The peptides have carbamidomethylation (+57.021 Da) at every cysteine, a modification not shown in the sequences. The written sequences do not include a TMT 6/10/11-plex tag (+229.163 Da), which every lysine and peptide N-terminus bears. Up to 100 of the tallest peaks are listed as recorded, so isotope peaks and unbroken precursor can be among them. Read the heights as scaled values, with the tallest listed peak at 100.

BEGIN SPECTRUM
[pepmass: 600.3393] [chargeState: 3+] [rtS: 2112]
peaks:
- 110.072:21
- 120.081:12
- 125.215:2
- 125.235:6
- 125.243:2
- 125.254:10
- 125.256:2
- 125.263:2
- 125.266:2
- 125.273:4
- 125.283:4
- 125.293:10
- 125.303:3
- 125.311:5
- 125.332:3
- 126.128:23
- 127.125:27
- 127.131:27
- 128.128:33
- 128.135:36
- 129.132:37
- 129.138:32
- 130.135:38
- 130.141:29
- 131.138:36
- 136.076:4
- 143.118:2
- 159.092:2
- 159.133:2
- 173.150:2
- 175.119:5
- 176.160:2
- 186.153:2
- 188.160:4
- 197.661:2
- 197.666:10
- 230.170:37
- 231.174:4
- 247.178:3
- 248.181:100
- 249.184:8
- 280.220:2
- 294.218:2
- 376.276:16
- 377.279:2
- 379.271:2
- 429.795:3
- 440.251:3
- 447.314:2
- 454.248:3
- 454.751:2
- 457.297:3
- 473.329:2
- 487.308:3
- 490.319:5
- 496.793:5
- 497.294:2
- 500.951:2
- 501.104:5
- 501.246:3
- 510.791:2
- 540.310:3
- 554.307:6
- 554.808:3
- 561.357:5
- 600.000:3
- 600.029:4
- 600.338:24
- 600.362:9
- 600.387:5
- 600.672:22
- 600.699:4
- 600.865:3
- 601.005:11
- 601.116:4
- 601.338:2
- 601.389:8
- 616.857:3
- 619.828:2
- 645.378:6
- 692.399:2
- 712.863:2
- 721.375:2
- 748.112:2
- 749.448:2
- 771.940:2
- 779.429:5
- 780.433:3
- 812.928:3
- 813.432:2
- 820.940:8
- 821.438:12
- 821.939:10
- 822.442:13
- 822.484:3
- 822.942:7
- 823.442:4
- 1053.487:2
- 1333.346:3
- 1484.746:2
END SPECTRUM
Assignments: 126.128 reporter | 127.125 reporter | 127.131 reporter | 128.128 reporter | 128.135 reporter | 129.132 reporter | 129.138 reporter | 130.135 reporter | 130.141 reporter | 131.138 reporter | 230.170 intact tag | 231.174 intact tag M+1 | 294.218 b1^2+ | 376.276 y1 | 377.279 y1 M+1 | 454.248 b3^2+ | 454.751 b3^2+ M+1 | 490.319 y2 | 510.791 b4^2+ | 554.307 b5^2+ | 554.808 b5^2+ M+1 | 561.357 y3 | 600.338 precursor^3+ | 600.672 precursor^3+ M+1 | 601.005 precursor^3+ M+2 | 601.338 precursor^3+ M+3 | 619.828 b6^2+ | 692.399 y4 | 779.429 y5 | 780.433 y5 M+1
Sequence: KCCLSMANK
Confidence in the match: 0.90
Explained intensity: 54% | Bond coverage: 7 of 8 | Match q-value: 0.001 | Species: Gadus morhua

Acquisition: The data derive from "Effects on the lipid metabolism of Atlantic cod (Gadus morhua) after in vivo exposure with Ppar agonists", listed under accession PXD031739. Sample organism: Gadus morhua. Digestion protease: trypsin. The instrument in this experiment was Q Exactive; ions were fragmented by HCD.